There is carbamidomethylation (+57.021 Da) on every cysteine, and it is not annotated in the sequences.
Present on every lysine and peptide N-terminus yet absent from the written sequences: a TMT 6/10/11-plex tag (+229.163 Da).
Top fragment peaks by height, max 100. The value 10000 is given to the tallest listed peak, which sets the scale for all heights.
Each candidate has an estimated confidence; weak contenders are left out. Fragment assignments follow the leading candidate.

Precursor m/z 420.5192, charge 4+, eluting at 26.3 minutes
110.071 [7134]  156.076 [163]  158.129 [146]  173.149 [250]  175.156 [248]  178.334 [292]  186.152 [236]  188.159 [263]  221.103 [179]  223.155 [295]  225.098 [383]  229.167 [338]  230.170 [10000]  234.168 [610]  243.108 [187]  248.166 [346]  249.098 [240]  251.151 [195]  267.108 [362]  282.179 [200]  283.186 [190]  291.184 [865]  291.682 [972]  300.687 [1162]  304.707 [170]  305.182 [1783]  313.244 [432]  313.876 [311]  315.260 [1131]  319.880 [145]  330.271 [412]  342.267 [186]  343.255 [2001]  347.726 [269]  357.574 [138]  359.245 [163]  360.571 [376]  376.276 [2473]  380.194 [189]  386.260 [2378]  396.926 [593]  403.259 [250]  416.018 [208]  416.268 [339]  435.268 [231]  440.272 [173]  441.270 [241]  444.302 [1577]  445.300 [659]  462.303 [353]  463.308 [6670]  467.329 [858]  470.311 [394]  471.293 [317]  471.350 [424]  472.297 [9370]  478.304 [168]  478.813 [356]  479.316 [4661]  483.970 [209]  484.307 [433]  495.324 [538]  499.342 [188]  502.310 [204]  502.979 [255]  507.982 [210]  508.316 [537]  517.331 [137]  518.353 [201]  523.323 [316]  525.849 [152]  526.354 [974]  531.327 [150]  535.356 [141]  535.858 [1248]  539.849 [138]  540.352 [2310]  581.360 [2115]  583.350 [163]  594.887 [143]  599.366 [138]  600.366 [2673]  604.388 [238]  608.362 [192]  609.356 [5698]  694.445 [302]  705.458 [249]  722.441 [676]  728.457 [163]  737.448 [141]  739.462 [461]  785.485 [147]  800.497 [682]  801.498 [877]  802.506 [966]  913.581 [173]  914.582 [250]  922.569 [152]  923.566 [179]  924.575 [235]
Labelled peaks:
m/z 110.071: immonium H
m/z 223.155: y2-H2O++
m/z 225.098: internal HS
m/z 230.170: tag ion
m/z 249.098: internal EH-H2O
m/z 251.151: internal HI
m/z 267.108: internal EH
m/z 291.682: y3-H2O++
m/z 300.687: y3++
m/z 305.182: b3++
m/z 315.260: a1+
m/z 319.880: y4+++
m/z 343.255: b1+
m/z 357.574: y5+++
m/z 359.245: y1-NH3+
m/z 360.571: b5+++
m/z 376.276: y1+
m/z 380.194: internal EHI
m/z 403.259: y6+++
m/z 416.018: parent-H2O++++
m/z 416.268: parent-NH3++++
m/z 435.268: b7+++
m/z 444.302: a2+
m/z 445.300: y2-H2O+
m/z 463.308: y2+
m/z 467.329: internal KH-CO
m/z 470.311: y4-H2O++
m/z 471.350: internal IK
m/z 472.297: b2+
m/z 479.316: y4++
m/z 495.324: internal KH
m/z 535.858: y5++
m/z 540.352: b5++
m/z 581.360: a3+
m/z 600.366: y3+
m/z 604.388: y6++
m/z 609.356: b3+
m/z 694.445: a4+
m/z 722.441: b4+
m/z 737.448: internal EHIK
Ranking:
1) IEHIKHSK, 99%
Calculated mass: 1678.0499 Da
Precursor mass error: -1.3 ppm
Intensity explained: 78%
Backbone bonds with an ion: 7 of 7
Precursor neutral mass: 1678.048 Da

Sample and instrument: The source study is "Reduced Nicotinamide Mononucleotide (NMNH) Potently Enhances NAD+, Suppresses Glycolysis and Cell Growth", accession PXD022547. This one is from Homo sapiens. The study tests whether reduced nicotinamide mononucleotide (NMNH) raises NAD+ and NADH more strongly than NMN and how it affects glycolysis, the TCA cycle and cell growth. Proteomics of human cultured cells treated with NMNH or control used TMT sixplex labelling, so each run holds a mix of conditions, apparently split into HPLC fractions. Recorded for this sample: material: cultured cells. The digesting enzyme was trypsin. Acquired on Orbitrap Fusion Lumos with HCD.